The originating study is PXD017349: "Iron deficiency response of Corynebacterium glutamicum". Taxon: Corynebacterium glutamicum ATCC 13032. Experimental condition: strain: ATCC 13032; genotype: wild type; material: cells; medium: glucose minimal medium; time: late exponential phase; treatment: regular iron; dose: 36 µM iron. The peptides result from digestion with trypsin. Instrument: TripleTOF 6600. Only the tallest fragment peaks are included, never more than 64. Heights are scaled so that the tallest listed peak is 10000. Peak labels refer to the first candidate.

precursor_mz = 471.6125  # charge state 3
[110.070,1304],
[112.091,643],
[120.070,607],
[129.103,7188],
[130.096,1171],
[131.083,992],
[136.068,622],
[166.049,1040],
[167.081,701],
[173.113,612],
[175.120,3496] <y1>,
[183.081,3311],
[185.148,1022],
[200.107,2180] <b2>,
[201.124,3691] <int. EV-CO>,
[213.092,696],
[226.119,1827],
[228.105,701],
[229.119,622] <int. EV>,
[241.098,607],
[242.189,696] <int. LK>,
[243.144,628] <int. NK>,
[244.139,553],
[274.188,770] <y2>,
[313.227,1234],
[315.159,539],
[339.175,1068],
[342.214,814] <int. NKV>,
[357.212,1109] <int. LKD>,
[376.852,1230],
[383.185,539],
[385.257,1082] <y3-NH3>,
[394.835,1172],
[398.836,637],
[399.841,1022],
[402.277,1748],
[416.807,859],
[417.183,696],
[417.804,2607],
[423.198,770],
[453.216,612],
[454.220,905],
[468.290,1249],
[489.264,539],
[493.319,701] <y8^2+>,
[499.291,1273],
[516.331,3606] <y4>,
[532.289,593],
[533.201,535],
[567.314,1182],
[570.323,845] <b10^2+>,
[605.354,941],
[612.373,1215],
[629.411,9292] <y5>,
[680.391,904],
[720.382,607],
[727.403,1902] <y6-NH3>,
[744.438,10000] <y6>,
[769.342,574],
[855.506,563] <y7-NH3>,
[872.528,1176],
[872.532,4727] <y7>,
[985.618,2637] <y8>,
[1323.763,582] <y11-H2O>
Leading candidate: AQEVLKDLNKVR [near certain, 99%]
Modified residues: none
Elemental formula: C61H109N19O19
Calculated mass: 1411.8147 Da
Matched intensity: 50%
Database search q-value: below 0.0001
Taxon: Corynebacterium glutamicum
Precursor neutral mass: 1411.816 Da